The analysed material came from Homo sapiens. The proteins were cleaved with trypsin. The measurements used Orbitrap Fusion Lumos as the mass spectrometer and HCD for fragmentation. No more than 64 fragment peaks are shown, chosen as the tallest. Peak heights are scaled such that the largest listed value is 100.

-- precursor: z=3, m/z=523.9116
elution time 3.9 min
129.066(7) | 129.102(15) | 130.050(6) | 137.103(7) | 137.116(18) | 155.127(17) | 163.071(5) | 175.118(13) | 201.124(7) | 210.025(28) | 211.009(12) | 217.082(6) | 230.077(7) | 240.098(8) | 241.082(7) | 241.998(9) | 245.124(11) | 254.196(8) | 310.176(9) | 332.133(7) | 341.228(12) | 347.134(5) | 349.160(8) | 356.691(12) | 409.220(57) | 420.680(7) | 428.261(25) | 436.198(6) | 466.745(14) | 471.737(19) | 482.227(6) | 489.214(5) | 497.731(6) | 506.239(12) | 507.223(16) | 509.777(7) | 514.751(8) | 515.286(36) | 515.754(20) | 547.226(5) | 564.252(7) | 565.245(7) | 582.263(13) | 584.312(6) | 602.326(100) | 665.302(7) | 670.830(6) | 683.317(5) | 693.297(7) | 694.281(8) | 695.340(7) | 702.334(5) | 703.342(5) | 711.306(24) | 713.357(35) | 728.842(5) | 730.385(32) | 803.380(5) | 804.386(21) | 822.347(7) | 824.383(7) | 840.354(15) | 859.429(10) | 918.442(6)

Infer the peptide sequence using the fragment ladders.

With m/z 523.9116 and charge 3+, the precursor has a neutral mass of 1568.713 Da.

The y ladder begins at 19.018 (water plus a proton) and is read from the C-terminus:
y1 155.127: +136.109 = K(+8.01)
y2 254.196: +99.069 = V
y3 341.228: +87.032 = S
y4 428.261: +87.033 = S
y5 515.286: +87.025 = S
y6 602.326: +87.040 = S
y7 730.385: +128.059 = Q
y8 859.429: +129.044 = E
From the last y ion up to MH+: 710.29 = an unresolved gap

b series read N-terminus first; origin at a proton (1.007):
b2 230.077: +229.070 = possibly D + N (order not shown)
b 582.263: +352.186 = an unresolved gap
b 711.306: +129.043 = E
b 840.354: +129.048 = E

Sequence with mass gaps: <gap 229.070><gap 352.186>EEQSSSSVK[Label:13C(6)15N(2)].

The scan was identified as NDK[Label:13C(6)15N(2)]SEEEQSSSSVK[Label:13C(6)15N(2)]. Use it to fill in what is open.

- ND: calculated 229.070, observed 229.070
- K[Label:13C(6)15N(2)]SE: calculated 352.184, observed 352.186
Total: 1568.714 Da calculated, 1568.713 Da from the precursor.

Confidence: 0.99
Explained peaks: y1 (155.127), y2 (254.196), y3 (341.228), y4 (428.261), y5 (515.286), y6 (602.326), y7 (730.385), y8 (859.429), y12^2+ (670.830), b2 (230.077), b5 (582.263), b6 (711.306), b7 (840.354), b7^2+ (420.680), y1-18 (137.116), y6-18 (584.312), y7-17 (713.357), y7-18^2+ (356.691), b3-17 (349.160), b4-17 (436.198), b5-18 (564.252), b5-17 (565.245), b6-18 (693.297), b6-17 (694.281), b7-18 (822.347), int(SE) (217.082)